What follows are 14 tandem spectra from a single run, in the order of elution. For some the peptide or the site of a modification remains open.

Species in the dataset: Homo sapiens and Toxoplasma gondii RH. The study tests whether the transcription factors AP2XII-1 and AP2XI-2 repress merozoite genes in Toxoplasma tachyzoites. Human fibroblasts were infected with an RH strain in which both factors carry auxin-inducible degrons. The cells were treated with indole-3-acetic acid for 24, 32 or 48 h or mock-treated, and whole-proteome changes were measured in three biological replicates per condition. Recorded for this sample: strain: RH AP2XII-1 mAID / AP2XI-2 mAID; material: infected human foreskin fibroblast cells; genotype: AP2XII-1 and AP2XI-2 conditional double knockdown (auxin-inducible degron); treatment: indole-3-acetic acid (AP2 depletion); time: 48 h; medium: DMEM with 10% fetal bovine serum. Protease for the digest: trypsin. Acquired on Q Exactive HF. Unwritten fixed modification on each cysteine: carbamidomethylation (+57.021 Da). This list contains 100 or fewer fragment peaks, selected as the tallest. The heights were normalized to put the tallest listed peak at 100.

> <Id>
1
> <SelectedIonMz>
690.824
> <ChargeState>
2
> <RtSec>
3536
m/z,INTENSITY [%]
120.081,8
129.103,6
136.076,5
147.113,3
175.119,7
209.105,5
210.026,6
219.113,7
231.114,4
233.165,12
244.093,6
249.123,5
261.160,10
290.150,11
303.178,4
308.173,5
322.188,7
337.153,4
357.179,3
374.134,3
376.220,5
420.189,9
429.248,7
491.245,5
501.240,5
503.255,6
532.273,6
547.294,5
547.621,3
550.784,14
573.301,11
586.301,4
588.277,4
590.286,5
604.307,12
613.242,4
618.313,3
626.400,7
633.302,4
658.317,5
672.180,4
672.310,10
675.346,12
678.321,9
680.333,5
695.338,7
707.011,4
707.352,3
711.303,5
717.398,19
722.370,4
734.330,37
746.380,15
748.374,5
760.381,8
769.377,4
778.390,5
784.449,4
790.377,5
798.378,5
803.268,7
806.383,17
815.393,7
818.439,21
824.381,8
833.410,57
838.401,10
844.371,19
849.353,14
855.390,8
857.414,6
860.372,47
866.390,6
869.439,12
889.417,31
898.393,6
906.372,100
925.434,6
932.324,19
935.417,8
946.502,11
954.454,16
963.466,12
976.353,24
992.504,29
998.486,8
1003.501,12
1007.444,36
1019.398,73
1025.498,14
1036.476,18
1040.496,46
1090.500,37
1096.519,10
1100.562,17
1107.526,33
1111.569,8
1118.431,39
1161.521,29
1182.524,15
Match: FAAALGDCAAEAGR as its M+1 isotope, 0.99
PTMs: only the fixed ones
Fragment ions:
| m/z | ion |
|---|---|
| 175.119 | y1+ |
| 303.178 | y3+ |
| 503.255 | y5+ |
| 734.330 | y7+ |
| 849.353 | y8+ |
| 906.372 | y9+ |
| 1090.500 | y11+ |
| 1161.521 | y12+ |
| 219.113 | b2+ |
| 290.150 | b3+ |
| 120.081 | Imm-F |

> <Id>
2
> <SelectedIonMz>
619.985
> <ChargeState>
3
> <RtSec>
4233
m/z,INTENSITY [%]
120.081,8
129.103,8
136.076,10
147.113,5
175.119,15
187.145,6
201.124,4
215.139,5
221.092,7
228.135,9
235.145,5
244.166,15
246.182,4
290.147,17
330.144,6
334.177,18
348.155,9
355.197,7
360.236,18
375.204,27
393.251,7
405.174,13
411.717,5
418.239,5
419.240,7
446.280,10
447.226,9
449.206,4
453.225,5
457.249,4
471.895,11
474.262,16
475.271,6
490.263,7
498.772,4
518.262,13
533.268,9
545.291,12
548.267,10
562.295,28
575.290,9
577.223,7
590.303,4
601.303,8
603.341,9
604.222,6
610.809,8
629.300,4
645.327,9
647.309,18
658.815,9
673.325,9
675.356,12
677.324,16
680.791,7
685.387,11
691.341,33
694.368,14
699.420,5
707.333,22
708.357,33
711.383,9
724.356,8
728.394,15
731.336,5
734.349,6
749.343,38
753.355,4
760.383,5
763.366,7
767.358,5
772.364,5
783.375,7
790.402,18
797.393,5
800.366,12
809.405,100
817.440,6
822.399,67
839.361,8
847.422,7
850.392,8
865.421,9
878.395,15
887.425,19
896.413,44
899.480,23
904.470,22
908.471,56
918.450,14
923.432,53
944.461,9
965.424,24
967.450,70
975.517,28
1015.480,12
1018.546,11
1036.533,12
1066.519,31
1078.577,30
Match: FPAHIQQLTMESN(deam)GKR, 0.98
PTMs: deamidation on N13
Fragment ions:
| m/z | ion |
|---|---|
| 175.119 | y1+ |
| 360.236 | y3+ |
| 562.295 | y5+ |
| 691.341 | y6+ |
| 923.432 | y8+ |
| 453.225 | b4+ |
| 694.368 | b6+ |
| 411.717 | b7++ |
| 457.249 | y4-H2O+ |
| 673.325 | y6-H2O+ |
| 847.422 | y15-NH3++ |
| 1018.546 | b9-H2O+ |
| 120.081 | Imm-F |

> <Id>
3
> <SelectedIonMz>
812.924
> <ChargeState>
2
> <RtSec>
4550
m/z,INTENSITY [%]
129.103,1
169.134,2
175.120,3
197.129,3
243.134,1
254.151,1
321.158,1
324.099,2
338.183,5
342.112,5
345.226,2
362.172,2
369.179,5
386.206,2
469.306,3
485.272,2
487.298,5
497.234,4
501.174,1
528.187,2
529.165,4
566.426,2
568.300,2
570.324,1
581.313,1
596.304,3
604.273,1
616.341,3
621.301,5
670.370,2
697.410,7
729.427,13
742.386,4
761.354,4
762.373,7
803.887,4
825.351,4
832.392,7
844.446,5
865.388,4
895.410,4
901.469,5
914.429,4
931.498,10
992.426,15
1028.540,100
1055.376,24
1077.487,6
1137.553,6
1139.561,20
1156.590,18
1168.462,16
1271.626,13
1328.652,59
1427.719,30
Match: VPVGDQPSDIEAQIR as its M+1 isotope, 0.99
PTMs: none
Fragment ions:
| m/z | ion |
|---|---|
| 175.120 | y1+ |
| 487.298 | y4+ |
| 616.341 | y5+ |
| 729.427 | y6+ |
| 844.446 | y7+ |
| 931.498 | y8+ |
| 1028.540 | y9+ |
| 1156.590 | y10+ |
| 1271.626 | y11+ |
| 1328.652 | y12+ |
| 1427.719 | y13+ |
| 197.129 | b2+ |
| 596.304 | b6+ |
| 895.410 | b9+ |
| 1137.553 | b11+ |
| 1139.561 | y10-NH3+ |
| 762.373 | b8-H2O+ |
| 169.134 | a2+ |
| 243.134 | int. IE |
| 254.151 | int. PVG |
| 369.179 | int. PVGD |
| 497.234 | int. PVGDQ |

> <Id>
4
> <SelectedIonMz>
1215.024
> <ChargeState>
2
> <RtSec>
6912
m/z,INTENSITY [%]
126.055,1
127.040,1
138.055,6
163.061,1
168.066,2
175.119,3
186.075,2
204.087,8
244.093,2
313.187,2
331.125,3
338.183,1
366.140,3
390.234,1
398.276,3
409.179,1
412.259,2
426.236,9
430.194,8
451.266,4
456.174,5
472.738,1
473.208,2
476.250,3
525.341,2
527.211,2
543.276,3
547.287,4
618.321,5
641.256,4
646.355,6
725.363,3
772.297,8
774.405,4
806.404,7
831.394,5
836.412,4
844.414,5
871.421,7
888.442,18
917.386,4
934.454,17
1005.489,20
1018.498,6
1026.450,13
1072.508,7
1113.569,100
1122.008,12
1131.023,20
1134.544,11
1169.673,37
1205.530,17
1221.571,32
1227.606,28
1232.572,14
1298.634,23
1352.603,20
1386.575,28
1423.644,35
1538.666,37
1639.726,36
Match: QTGGEANMTDAMSEAQSTAASVDR as its M+1 isotope, 0.95
PTMs: none
Protein match: Nucleolar GTP-binding protein, putative (BN1205_073190, V4ZE30)
Fragment ions:
| m/z | ion |
|---|---|
| 175.119 | y1+ |
| 476.250 | y4+ |
| 547.287 | y5+ |
| 618.321 | y6+ |
| 806.404 | y8+ |
| 934.454 | y9+ |
| 1005.489 | y10+ |
| 1134.544 | y11+ |
| 1221.571 | y12+ |
| 1352.603 | y13+ |
| 1423.644 | y14+ |
| 1538.666 | y15+ |
| 1639.726 | y16+ |
| 473.208 | b5+ |
| 456.174 | b5-NH3+ |
| 527.211 | b6-NH3+ |
| 641.256 | b7-NH3+ |
| 772.297 | b8-NH3+ |
| 1205.530 | parent-H2O++ |
| 244.093 | int. GGE |

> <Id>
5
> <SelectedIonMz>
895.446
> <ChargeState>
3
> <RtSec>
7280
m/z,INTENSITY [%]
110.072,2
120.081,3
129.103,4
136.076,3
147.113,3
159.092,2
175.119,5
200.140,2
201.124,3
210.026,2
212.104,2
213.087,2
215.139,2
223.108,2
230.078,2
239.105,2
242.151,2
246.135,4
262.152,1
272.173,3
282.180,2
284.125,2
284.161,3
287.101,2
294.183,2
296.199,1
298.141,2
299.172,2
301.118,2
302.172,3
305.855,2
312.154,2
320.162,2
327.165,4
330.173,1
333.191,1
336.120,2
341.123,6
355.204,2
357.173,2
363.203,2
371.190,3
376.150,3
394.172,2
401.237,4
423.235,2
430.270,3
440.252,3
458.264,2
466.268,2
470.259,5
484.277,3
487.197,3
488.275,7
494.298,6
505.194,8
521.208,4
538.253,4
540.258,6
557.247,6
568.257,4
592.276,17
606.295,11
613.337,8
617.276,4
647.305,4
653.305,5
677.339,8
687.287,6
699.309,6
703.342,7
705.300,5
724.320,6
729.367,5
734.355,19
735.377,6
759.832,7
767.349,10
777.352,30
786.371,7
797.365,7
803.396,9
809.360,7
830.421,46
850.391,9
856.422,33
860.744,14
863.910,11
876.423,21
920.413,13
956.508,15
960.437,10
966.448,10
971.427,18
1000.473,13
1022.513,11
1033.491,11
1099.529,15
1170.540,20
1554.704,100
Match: GSSLLLQTESLPEGTAQDGDESLHAK as its M+1 isotope, 0.85; or another sequence or form, 0.15
PTMs: none
Fragment ions:
| m/z | ion |
|---|---|
| 147.113 | y1+ |
| 355.204 | y3+ |
| 856.422 | y8+ |
| 971.427 | y9+ |
| 1170.540 | y11+ |
| 1554.704 | y15+ |
| 458.264 | b5+ |
| 129.103 | y1-H2O+ |
| 200.140 | y2-H2O+ |
| 201.124 | y2-NH3+ |
| 327.165 | b4-H2O+ |
| 440.252 | b5-H2O+ |
| 284.125 | int. PEG |
| 401.237 | int. SSLL |
| 110.072 | Imm-H |

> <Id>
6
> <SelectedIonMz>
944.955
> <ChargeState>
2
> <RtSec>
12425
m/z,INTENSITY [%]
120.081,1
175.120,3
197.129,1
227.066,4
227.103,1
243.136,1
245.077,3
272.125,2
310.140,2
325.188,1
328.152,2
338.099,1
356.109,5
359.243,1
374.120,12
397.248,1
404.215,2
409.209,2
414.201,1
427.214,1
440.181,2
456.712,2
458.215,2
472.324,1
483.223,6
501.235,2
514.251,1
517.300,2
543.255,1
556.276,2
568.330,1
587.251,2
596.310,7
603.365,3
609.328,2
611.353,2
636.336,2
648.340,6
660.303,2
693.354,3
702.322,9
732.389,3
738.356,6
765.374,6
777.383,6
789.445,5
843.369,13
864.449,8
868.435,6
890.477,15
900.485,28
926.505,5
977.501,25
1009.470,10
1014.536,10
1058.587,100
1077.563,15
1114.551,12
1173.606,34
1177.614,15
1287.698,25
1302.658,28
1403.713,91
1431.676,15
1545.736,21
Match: AAEANEEDPATWMLLAR as its M+1 isotope, 0.99
PTMs: none
Protein match: TPR domain-containing protein (BN1205_079020, B6KAM8)
Fragment ions:
| m/z | ion |
|---|---|
| 175.120 | y1+ |
| 359.243 | y3+ |
| 472.324 | y4+ |
| 603.365 | y5+ |
| 789.445 | y6+ |
| 890.477 | y7+ |
| 1058.587 | y9+ |
| 1173.606 | y10+ |
| 1302.658 | y11+ |
| 1431.676 | y12+ |
| 1545.736 | y13+ |
| 272.125 | b3+ |
| 440.181 | b5-NH3+ |
| 356.109 | int. EED-H2O |
| 374.120 | int. EED |

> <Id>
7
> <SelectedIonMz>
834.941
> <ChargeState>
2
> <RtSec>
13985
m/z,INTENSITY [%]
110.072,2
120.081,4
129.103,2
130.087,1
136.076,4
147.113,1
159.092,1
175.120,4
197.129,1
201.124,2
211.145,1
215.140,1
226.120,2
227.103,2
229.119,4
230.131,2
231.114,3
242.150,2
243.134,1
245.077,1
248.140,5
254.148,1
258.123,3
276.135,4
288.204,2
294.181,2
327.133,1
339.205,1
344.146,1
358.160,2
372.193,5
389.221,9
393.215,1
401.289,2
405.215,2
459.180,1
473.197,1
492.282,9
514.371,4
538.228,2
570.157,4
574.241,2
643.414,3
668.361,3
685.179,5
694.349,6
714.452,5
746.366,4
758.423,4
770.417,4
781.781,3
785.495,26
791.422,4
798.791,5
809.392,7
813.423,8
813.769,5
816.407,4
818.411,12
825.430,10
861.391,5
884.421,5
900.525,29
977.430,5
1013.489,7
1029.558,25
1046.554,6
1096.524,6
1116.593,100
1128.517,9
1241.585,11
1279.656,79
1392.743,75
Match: QFLYSEDAAEILLR as its M+1 isotope, 0.99
PTMs: none
Protein match: GDP-L-fucose synthase (BN1205_033560, V4Z5Q0)
Fragment ions:
| m/z | ion |
|---|---|
| 175.120 | y1+ |
| 288.204 | y2+ |
| 401.289 | y3+ |
| 514.371 | y4+ |
| 643.414 | y5+ |
| 714.452 | y6+ |
| 785.495 | y7+ |
| 900.525 | y8+ |
| 1029.558 | y9+ |
| 1116.593 | y10+ |
| 1279.656 | y11+ |
| 1392.743 | y12+ |
| 770.417 | y13++ |
| 276.135 | b2+ |
| 389.221 | b3+ |
| 258.123 | b2-H2O+ |
| 372.193 | b3-NH3+ |
| 248.140 | a2+ |
| 825.430 | parent-H2O++ |
| 215.140 | int. EI-CO |
| 243.134 | int. EI |
| 245.077 | int. ED |
| 120.081 | Imm-F |
| 136.076 | Imm-Y |

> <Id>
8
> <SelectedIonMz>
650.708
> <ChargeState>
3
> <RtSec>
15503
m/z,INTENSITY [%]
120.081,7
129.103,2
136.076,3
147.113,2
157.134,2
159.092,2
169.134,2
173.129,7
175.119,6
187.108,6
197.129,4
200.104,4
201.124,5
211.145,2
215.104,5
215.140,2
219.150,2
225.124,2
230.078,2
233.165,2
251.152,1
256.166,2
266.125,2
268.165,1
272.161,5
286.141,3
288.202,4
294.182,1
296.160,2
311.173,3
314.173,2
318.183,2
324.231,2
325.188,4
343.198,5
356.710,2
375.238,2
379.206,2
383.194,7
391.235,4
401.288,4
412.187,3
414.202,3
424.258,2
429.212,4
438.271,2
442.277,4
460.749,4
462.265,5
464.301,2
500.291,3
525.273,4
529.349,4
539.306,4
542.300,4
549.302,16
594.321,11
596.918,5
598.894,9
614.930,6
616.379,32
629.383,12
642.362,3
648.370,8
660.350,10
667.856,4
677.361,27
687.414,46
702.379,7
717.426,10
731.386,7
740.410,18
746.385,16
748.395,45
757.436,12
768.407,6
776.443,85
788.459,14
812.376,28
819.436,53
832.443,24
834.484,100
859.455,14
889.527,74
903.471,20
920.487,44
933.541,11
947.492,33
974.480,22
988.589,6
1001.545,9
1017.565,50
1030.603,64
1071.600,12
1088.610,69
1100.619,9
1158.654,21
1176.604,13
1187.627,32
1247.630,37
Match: W(diox)PILLHGAPVFASQILR, 0.85; or another sequence or form, 0.15
PTMs: dioxidation on W1
Protein match: Putative transmembrane protein (BN1205_058950, B9QQJ9)
Fragment ions:
| m/z | ion |
|---|---|
| 175.119 | y1+ |
| 288.202 | y2+ |
| 401.288 | y3+ |
| 529.349 | y4+ |
| 616.379 | y5+ |
| 687.414 | y6+ |
| 834.484 | y7+ |
| 933.541 | y8+ |
| 1030.603 | y9+ |
| 1158.654 | y11+ |
| 648.370 | y12++ |
| 429.212 | b3+ |
| 542.300 | b4+ |
| 920.487 | b8+ |
| 460.749 | b8++ |
| 1017.565 | b9+ |
| 667.856 | b12++ |
| 702.379 | b13-H2O++ |
| 266.125 | int. HGA |
| 268.165 | int. APV |
| 318.183 | int. VFA |
| 324.231 | int. PIL |
| 325.188 | int. GAPV |
| 379.206 | int. LHGA |
| 120.081 | Imm-F |
| 159.092 | Imm-W |

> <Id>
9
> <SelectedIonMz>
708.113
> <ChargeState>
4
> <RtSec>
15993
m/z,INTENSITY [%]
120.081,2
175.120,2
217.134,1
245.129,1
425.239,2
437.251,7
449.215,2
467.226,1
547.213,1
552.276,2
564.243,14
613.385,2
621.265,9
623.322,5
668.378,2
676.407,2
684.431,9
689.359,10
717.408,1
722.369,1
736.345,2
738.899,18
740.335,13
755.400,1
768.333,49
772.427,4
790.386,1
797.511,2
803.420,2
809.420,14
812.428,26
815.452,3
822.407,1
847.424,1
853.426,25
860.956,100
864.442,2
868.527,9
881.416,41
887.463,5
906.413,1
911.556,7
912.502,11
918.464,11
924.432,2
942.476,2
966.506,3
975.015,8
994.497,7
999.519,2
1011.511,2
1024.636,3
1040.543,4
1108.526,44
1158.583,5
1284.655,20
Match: RYEN(deam)GFILDPFVLRPSDSVADVYR, 0.90
PTMs: deamidation on N4
Protein match: Inosine-5'-monophosphate dehydrogenase (Q4VRV8)
Fragment ions:
| m/z | ion |
|---|---|
| 175.120 | y1+ |
| 437.251 | y3+ |
| 552.276 | y4+ |
| 623.322 | y5+ |
| 809.420 | y7+ |
| 924.432 | y8+ |
| 1108.526 | y10+ |
| 689.359 | y12++ |
| 738.899 | y13++ |
| 812.428 | y14++ |
| 860.956 | y15++ |
| 918.464 | y16++ |
| 975.015 | y17++ |
| 449.215 | b3+ |
| 564.243 | b4+ |
| 621.265 | b5+ |
| 768.333 | b6+ |
| 881.416 | b7+ |
| 994.497 | b8+ |
| 803.420 | y14-H2O++ |
| 966.506 | y17-NH3++ |
| 547.213 | b4-NH3+ |
| 740.335 | a6+ |
| 853.426 | a7+ |
| 217.134 | int. PF-CO |
| 245.129 | int. PF |
| 613.385 | int. PFVLR |
| 120.081 | Imm-F |

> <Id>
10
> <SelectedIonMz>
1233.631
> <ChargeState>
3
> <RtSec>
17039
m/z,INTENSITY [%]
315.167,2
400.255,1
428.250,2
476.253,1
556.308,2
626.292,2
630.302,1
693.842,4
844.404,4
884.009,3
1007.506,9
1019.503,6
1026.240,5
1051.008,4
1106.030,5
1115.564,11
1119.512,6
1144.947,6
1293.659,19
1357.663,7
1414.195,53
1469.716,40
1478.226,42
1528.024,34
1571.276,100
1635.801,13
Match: LSNLQSVQNQSELELIQSLADRDAIEAELNEAR as its M+2 isotope, 0.75; or LSNLQ(deam)SVQNQSELELIQSLADRDAIEAELNEAR as its M+1 isotope, 0.15
Either deamidation, or the instrument picked a heavier isotope.
Protein match: Centrosomal protein, putative (BN1205_001970, B6KHJ5)
Fragment ions (first sequence):
| m/z | ion |
|---|---|
| 1115.564 | y10+ |
| 693.842 | y12++ |
| 1007.506 | y18++ |
| 1414.195 | y25++ |
| 1478.226 | y26++ |
| 1571.276 | y28++ |
| 315.167 | b3+ |
| 428.250 | b4+ |
| 556.308 | b5+ |
| 1469.716 | y26-NH3++ |
| 400.255 | a4+ |

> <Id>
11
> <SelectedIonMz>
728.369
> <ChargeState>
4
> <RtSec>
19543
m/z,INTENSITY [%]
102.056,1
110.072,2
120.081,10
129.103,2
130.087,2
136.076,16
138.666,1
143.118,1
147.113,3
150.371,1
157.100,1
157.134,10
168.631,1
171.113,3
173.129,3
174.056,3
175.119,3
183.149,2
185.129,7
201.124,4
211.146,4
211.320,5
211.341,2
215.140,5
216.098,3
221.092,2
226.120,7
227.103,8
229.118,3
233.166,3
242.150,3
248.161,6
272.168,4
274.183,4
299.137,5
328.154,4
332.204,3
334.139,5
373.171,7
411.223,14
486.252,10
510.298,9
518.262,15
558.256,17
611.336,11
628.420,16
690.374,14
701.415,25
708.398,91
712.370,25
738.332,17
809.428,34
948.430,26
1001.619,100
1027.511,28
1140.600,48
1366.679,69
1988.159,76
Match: ALFDALSQTYGYLTPELW(diox)TPTVYTK, 0.90
PTMs: dioxidation on W18
Protein match: Small ribosomal subunit protein uS5 (BN1205_106930, B9PZF2)
Fragment ions:
| m/z | ion |
|---|---|
| 147.113 | y1+ |
| 248.161 | y2+ |
| 411.223 | y3+ |
| 510.298 | y4+ |
| 611.336 | y5+ |
| 708.398 | y6+ |
| 809.428 | y7+ |
| 1027.511 | y8+ |
| 1140.600 | y9+ |
| 1366.679 | y11+ |
| 185.129 | b2+ |
| 518.262 | b5+ |
| 129.103 | y1-H2O+ |
| 130.087 | y1-NH3+ |
| 690.374 | y6-H2O+ |
| 157.134 | a2+ |
| 173.129 | int. LS-CO |
| 201.124 | int. LS |
| 215.140 | int. LT |
| 216.098 | int. SQ |
| 221.092 | int. YG |
| 227.103 | int. PE |
| 334.139 | int. FDA |
| 558.256 | int. PELW(diox) |
| 102.056 | Imm-E |
| 120.081 | Imm-F |
| 136.076 | Imm-Y |

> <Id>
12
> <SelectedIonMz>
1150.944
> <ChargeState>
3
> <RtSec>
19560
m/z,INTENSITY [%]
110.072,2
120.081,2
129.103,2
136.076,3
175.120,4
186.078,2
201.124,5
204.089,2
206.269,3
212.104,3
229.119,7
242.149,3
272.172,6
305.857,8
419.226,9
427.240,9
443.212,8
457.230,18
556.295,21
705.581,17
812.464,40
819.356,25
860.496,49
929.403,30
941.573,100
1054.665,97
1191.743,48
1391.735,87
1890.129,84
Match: DLIDVLSPDTVRDDDFLVTEHLTTAVVVVPR as its M+1 isotope, 0.90
PTMs: none
Protein match: V-type proton ATPase subunit C (BN1205_100750, B6K9L7)
Fragment ions:
| m/z | ion |
|---|---|
| 175.120 | y1+ |
| 272.172 | y2+ |
| 941.573 | y9+ |
| 1054.665 | y10+ |
| 1191.743 | y11+ |
| 229.119 | b2+ |
| 457.230 | b4+ |
| 556.295 | b5+ |
| 201.124 | a2+ |
| 110.072 | Imm-H |
| 120.081 | Imm-F |

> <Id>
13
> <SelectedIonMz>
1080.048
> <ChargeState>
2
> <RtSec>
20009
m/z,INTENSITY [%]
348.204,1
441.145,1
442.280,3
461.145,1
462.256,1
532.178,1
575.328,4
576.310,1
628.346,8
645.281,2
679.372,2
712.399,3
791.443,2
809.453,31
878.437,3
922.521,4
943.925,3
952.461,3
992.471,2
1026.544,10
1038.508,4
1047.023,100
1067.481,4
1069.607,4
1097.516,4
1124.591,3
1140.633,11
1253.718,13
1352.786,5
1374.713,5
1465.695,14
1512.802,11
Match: ACGDQLCVLAFLPHILDSK as its M+2 isotope, 0.99
PTMs: only the fixed ones
Fragment ions:
| m/z | ion |
|---|---|
| 462.256 | y4+ |
| 575.328 | y5+ |
| 712.399 | y6+ |
| 809.453 | y7+ |
| 922.521 | y8+ |
| 1069.607 | y9+ |
| 1140.633 | y10+ |
| 1253.718 | y11+ |
| 1352.786 | y12+ |
| 1512.802 | y13+ |
| 532.178 | b5+ |
| 791.443 | y7-H2O+ |
| 348.204 | int. LPH |
| 461.145 | int. CGDQ |
| 576.310 | int. PHILD |

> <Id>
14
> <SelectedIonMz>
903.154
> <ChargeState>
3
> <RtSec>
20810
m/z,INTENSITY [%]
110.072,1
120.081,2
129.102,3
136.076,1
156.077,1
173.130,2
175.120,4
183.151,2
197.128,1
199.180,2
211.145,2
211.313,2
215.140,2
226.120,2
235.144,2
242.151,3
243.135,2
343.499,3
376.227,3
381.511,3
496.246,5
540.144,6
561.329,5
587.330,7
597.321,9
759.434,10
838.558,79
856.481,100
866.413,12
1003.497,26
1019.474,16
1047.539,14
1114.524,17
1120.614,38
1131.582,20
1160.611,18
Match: IVYVEQLSDILSTLQM(ox)PPTEALTK as its M+2 isotope, 0.90
PTMs: oxidation on M16
Protein match: RhoGAP domain-containing protein (BN1205_022250, B6KK16)
Fragment ions:
| m/z | ion |
|---|---|
| 561.329 | y5+ |
| 759.434 | y7+ |
| 856.481 | y8+ |
| 1131.582 | y10+ |
| 376.227 | b3+ |
| 1047.539 | b9+ |
| 1160.611 | b10+ |
| 129.102 | y1-H2O+ |
| 197.128 | int. TL-H2O |
| 215.140 | int. TL |
| 242.151 | int. QL |
| 496.246 | int. PPTEA |
| 136.076 | Imm-Y |